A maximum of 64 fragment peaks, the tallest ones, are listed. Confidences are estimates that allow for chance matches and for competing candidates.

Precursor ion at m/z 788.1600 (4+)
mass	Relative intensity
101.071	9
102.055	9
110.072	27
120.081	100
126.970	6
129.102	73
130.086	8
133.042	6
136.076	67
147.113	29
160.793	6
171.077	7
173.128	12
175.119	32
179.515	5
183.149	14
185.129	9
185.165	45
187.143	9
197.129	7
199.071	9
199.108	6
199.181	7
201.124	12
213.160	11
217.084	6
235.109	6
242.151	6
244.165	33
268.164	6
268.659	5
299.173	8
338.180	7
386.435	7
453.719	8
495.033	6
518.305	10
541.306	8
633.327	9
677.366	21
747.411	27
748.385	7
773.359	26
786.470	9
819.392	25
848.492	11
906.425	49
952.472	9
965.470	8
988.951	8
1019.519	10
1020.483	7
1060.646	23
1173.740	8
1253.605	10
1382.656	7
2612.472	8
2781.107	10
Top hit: VLSPLRSPPLIGSESAYESFLSADDKASGR (0.90)
Mods: none
Chemical formula: C138H221N37O47
Monoisotopic mass: 3148.6041 Da
Intensity explained: 54%
Species: Homo sapiens
Measured neutral mass: 3148.611 Da
Stretches of unproven order: V1-L2, S3-L10, G12-A16, S19-F20, A23-D24, K26-G29
Labelled peaks: 120.08 [imm(F)], 136.08 [imm(Y)], 906.43 [y(9)], 185.17 [a(2)], 175.12 [y(1)], 773.36 [y(14)²⁺], 819.39 [y(8)], 1060.65 [b(10)], 173.13 [int LS-CO], 201.12 [int LS], 213.16 [b(2)], 518.31 [y(5)], 1019.52 [y(10)], 1253.61 [y(12)], 633.33 [y(6)], 102.06 [imm(E)], 199.07 [int SE-H2O], 1173.74 [b(11)], 453.72 [y(9)²⁺], 988.95 [y(19)²⁺], 1382.66 [y(13)], 235.11 [int AY], 217.08 [int SE]

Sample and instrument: The sample was prepared from Homo sapiens. For digestion, trypsin was used. The experiment used HCD for fragmentation.